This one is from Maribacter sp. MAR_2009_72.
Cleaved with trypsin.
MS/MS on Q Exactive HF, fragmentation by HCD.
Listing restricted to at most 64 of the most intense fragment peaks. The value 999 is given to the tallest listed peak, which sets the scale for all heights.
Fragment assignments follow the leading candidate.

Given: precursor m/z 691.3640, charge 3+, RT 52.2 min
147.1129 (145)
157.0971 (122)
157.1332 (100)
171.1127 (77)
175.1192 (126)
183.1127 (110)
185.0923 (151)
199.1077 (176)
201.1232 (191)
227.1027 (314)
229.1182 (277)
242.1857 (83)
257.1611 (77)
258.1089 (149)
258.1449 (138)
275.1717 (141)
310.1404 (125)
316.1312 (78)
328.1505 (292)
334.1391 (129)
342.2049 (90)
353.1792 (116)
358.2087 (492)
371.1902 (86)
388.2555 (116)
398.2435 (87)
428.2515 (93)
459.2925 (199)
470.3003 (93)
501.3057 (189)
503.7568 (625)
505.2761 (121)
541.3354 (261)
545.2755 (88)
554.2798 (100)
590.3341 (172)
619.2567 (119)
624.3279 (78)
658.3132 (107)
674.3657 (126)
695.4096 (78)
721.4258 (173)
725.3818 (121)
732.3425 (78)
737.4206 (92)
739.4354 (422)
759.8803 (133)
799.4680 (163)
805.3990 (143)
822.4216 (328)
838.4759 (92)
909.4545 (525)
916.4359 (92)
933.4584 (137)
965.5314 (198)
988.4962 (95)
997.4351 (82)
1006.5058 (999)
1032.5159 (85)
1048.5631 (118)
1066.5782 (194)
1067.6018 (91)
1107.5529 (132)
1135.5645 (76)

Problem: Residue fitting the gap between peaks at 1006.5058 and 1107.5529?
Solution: The gap equals 101.0471 and corresponds to threonine (T), which has a residue mass of 101.0477.

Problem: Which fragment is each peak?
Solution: {"y1+": 147.1129, "y2+": 275.1717, "y3+": 388.2555, "y4+": 459.2925, "y5+": 590.3341, "y7+": 822.4216, "y8+": 909.4545, "y9+": 1006.5058, "y9++": 503.7568, "y10+": 1107.5529, "y10++": 554.2798, "b2+": 229.1182, "b3+": 342.2049, "b4+": 470.3003, "b5+": 541.3354, "b7+": 739.4354, "b9+": 965.5314, "b10+": 1066.5782, "y2-H2O+": 257.1611, "y2-NH3+": 258.1449, "y7-NH3+": 805.3990, "y9-H2O+": 988.4962, "y10-H2O++": 545.2755, "b7-H2O+": 721.4258, "b10-H2O+": 1048.5631, "a2+": 201.1232, "internal-PS-CO": 157.0971, "internal-PT-CO": 171.1127, "internal-PS": 185.0923, "internal-PT": 199.1077, "internal-PE": 227.1027, "internal-IK": 242.1857, "internal-TPE-H2O": 310.1404, "internal-PSM": 316.1312, "internal-TPE": 328.1505, "internal-DIKA": 428.2515, "internal-PSMTMA": 619.2567}

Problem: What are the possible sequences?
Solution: IDIKAPTPETPSMTMALQK 99%

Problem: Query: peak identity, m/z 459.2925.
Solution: m/z 459.2925, ion y4+, the last 4 residues (ALQK), charge 1+.

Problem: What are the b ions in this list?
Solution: b2, b3, b4, b5, b7, b9 and b10.

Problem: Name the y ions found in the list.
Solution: y1, y2, y3, y4, y5, y7, y8, y9 and y10.